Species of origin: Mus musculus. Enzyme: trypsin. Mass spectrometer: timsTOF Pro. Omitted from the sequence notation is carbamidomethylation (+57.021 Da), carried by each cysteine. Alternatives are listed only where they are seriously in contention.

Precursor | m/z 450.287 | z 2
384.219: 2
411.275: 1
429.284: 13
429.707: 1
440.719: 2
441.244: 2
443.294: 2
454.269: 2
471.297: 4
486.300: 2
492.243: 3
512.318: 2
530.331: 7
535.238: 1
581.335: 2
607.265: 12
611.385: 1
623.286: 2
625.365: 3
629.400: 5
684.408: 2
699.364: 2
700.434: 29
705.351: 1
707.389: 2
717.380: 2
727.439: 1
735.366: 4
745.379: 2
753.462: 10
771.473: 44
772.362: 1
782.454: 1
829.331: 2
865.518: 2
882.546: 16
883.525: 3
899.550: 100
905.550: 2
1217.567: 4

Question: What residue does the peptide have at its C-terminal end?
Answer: Lysine, symbol K.

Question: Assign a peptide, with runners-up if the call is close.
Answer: KAAVTPGKK
Estimated confidence: almost certain

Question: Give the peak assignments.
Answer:
- 411.275: y4-H2O
- 429.284: y4
- 454.269: b5-NH3
- 471.297: b5
- 512.318: y5-H2O
- 530.331: y5
- 611.385: y6-H2O
- 625.365: b7
- 629.400: y6
- 700.434: y7
- 753.462: b8
- 771.473: y8

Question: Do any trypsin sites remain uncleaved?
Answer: Uncut after K1 and K8; total 2.

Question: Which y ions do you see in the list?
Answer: y4, y5, y6, y7 and y8.

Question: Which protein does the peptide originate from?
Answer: Nucleolin (Ncl, P09405), residues 80 to 88.